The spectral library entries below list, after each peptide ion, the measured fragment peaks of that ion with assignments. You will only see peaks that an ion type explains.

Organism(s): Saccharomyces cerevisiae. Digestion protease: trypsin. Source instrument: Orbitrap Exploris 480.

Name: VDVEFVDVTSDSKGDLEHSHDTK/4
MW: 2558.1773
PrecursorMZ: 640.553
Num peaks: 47
102.055 11 Imm-E
110.071 11 Imm-H
120.081 46 Imm-F
129.102 34 y1-H2O
130.086 9 y1-NH3
147.113 10 y1
187.108 95 a2
201.126 24 VT internal
215.103 100 b2
216.133 6 SK internal
219.150 35 FV-CO internal
229.119 37 VE internal
247.145 12 FV internal
248.161 32 y2
249.124 22 EF-CO internal
277.118 22 EF internal
286.176 5 a3
314.171 18 b3
344.146 25 DVE internal
358.177 6 VEF-H2O internal
362.173 27 FVD internal
376.186 20 VEF internal
491.213 12 DVEF internal
587.280 25 y5
590.289 8 b5
625.284 5 y11-NH3++
657.312 9 y18+++
677.328 25 y12++
706.325 8 y19+++
724.335 19 y6
734.832 13 y13++
769.347 6 y14-H2O++
778.355 41 y14++
819.873 14 y15-H2O++
828.875 67 y15++
853.383 6 y7
878.410 27 y16++
926.916 14 y17-H2O++
935.922 83 y17++
966.462 8 y8
976.945 9 y18-NH3++
985.453 31 y18++
1058.992 15 y19++
1114.997 6 y20-NH3++
1123.514 15 y20++
1138.519 22 y10
1353.642 12 y12
Probability: 99%

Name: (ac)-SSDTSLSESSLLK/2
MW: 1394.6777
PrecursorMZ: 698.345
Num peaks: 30
102.055 9 a1
129.102 24 y1-H2O
130.051 23 b1
130.086 9 y1-NH3
147.112 30 y1
173.130 8 SL-CO internal
189.089 6 a2
199.071 22 b2-H2O
201.124 9 SL internal
203.067 24 SD internal
227.176 6 LL internal
260.198 21 y2
304.113 17 a3
314.100 18 b3-H2O
332.109 23 b3
373.284 8 y3
415.146 19 b4-H2O
433.157 20 b4
460.313 12 y4
502.179 27 b5-H2O
547.345 20 y5
615.259 6 b6-H2O
658.377 6 y6-H2O
676.399 26 y6
763.419 100 y7
876.509 51 y8
945.521 7 y9-H2O
963.538 81 y9
1064.574 27 y10
1179.616 10 y11
Probability: 99%

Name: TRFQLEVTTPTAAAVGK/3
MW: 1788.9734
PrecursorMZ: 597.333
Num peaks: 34
102.055 24 Imm-E
112.087 5 Imm-R-NH3
120.081 11 Imm-F
129.102 15 y1-H2O
130.087 8 y1-NH3
147.113 9 y1
204.134 18 y2
252.135 9 PTA-H2O internal
270.145 6 PTA internal
303.204 10 y3
341.183 10 PTAA internal
357.711 37 y8++
408.235 7 y9++
412.220 22 PTAAA internal
488.269 6 b8++
511.289 14 PTAAAV internal
516.317 17 y6
529.788 11 b9-H2O++
533.282 25 b4
564.304 6 y12-NH3++
617.364 20 y7
646.365 33 b5
664.346 6 b12-H2O++
696.403 6 y8-H2O
714.415 81 y8
775.410 100 b6
815.462 12 y9
874.475 30 b7
916.513 12 y10
957.517 21 b8-H2O
975.527 9 b8
1048.572 7 a9
1058.558 6 b9-H2O
1076.569 9 b9
Probability: 99%

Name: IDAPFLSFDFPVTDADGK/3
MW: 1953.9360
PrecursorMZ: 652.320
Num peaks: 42
120.081 100 Imm-F
129.103 8 y1-H2O
130.086 4 y1-NH3
147.113 3 y1
169.098 3 AP internal
169.134 14 PV-CO internal
186.123 4 y2-H2O
197.129 7 PV internal
201.124 7 a2
204.134 15 y2
207.114 7 SF-CO internal
217.135 13 PF-CO internal
229.118 13 b2
235.108 8 SF internal
245.129 13 PF internal
263.103 9 FD internal
300.154 3 b3
316.166 3 APF internal
319.162 5 y3
350.135 10 SFD internal
358.210 5 PFL internal
390.197 11 y4
401.701 18 y8++
403.144 4 TDAD internal
431.192 5 DAPF internal
445.246 3 PFLS internal
475.231 4 y9++
505.226 6 y5
516.282 4 a5
544.276 10 b5
599.268 11 PVTDAD internal
606.273 36 y6
657.359 7 b6
705.338 18 y7
707.344 12 PFLSFD internal
726.377 4 b7-H2O
784.382 6 y8-H2O
802.393 58 y8
949.462 10 y9
1006.494 6 b9
1064.483 5 y10
1298.600 4 y12
Probability: 99%

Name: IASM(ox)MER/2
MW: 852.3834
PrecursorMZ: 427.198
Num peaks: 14
157.134 46 a2
175.120 28 y1
185.129 28 b2
303.141 9 y5-CH4SO++
306.115 21 ASM(ox) internal
335.138 14 y5++
395.198 16 p-CH4SO++
435.204 18 y3
518.238 8 y4-CH4SO
582.239 10 y4
605.268 98 y5-CH4SO
669.261 50 y5
676.306 100 y6-CH4SO
740.307 62 y6
Probability: 98%

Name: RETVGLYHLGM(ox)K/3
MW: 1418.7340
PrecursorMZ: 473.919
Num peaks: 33
102.055 19 Imm-E
110.071 100 Imm-H
129.102 100 y1-H2O
130.087 22 y1-NH3
136.076 80 Imm-Y
143.118 7 GL-CO internal
147.113 40 y1
171.113 7 GL internal
173.129 12 TV-CO internal
183.113 7 TV-H2O internal
201.123 7 TV internal
223.155 11 HL-CO internal
251.150 16 HL internal
269.161 12 y5-CH4SO++
287.173 9 y3-CH4SO
301.160 23 y5++
351.169 15 y3
382.693 12 y6++
387.200 18 b3
400.255 22 y4-CH4SO
452.588 30 p-CH4SO+++
464.254 18 y4
478.753 24 b8++
537.313 25 y5-CH4SO
543.288 67 b5
563.805 16 b10++
601.316 22 y5
628.379 36 a6
637.323 8 b11++
656.368 55 b6
764.382 14 y6
819.437 80 b7
956.494 8 b8
Probability: 99%